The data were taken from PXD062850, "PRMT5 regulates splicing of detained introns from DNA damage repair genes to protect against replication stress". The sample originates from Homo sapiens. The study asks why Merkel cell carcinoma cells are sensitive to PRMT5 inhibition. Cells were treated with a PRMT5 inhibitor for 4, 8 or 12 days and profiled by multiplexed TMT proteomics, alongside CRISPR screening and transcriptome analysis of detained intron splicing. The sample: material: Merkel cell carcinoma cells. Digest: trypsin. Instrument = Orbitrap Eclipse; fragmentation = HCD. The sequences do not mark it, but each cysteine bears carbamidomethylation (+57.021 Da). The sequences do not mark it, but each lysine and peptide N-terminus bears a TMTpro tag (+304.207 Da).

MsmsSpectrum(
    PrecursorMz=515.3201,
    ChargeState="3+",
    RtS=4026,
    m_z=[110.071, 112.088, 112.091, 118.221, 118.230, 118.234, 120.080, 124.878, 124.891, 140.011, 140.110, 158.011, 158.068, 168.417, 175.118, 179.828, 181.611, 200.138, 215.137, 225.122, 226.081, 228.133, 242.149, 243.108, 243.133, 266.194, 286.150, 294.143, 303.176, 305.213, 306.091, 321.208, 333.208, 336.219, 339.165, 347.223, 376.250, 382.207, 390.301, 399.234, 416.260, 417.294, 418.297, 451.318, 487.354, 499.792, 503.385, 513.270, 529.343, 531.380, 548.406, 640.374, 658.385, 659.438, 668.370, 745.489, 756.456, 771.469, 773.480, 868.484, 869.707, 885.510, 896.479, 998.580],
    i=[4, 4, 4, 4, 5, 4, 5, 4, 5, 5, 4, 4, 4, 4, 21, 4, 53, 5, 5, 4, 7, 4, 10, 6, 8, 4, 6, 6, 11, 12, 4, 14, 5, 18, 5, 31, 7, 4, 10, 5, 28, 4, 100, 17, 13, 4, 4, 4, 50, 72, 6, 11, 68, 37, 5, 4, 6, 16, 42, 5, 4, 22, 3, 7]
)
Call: LLQNLEILQR (almost certain, 99%)
PTMs: only the fixed ones
Molecular formula: C63[13C]7H123N17[15N]2O19
Theoretical neutral mass: 1542.9418 Da
Share of listed intensity explained: 67%
Backbone bonds with an ion: 9 of 9
Species: Homo sapiens
Measured neutral mass: 1542.938 Da
Stretches of unproven order: none
Peak annotations: y1 175.118; y2 303.176; y3 416.260; y4 529.343; y5 658.385; y6 771.469; y7 885.510; b1 418.297; b2 531.380; b3 659.438; b4 773.480; y2-NH3 286.150; y3-NH3 399.234; y5-H2O 640.374; y7-NH3 868.484; b4-NH3 756.456; b6-NH3 998.580; a1 390.301; a2 503.385; a4 745.489; internal NL-CO 200.138; internal LE-CO 215.137; internal LE-H2O 225.122; internal NL 228.133; internal LQ 242.149; internal QN 243.108; internal LE 243.133; cleaved tag 305.213